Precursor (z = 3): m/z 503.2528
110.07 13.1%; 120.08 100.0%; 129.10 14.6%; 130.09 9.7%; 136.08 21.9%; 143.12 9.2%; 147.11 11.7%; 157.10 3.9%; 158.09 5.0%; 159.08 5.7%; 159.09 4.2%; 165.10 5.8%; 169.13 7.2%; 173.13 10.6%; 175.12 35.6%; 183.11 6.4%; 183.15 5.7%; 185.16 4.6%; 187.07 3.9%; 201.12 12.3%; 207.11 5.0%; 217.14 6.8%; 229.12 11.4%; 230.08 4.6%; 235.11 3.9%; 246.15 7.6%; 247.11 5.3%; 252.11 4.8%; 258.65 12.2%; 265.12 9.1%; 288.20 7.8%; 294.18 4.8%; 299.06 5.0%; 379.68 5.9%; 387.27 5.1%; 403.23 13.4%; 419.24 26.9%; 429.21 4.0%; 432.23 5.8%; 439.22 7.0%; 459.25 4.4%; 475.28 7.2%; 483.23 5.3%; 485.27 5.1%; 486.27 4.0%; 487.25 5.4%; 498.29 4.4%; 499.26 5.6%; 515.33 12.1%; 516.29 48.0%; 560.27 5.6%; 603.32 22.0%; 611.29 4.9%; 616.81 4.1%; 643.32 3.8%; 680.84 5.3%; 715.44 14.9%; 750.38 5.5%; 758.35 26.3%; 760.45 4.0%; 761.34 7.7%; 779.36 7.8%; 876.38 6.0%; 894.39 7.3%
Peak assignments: 175.12 y1; 419.24 y3; 516.29 y4; 258.65 y4^2; 603.32 y5; 750.38 y6; 616.81 y10^2; 680.84 y11^2; 432.23 b3; 643.32 b5; 758.35 b6; 379.68 b6^2; 158.09 y1-NH3; 499.26 y4-NH3; 207.11 int FS-CO; 230.08 int ND; 235.11 int FS; 429.21 int FSPP; 483.23 int RPND; 120.08 imm. F
Possible peptides:
#1 FQRPNDFSPPFR (confidence 99%)
Formula: C70H98N20O18 | Theoretical neutral mass: 1506.7368 Da | Bonds covered: 9 of 11 | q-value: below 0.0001 | Source protein: Glutamate receptor ionotropic, NMDA 2B (Grin2b, Q01097) | Position in protein: 671-682 | Organism: Mus musculus | Stretches of unproven order: P4-N5, P10-F11

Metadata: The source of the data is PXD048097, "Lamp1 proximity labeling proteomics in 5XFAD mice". Organism(s): Mus musculus. The sample: treatment: proximity labeling with Lamp1 bait. Enzyme used for proteolysis: trypsin. Acquisition details: instrument Q Exactive, fragmentation HCD.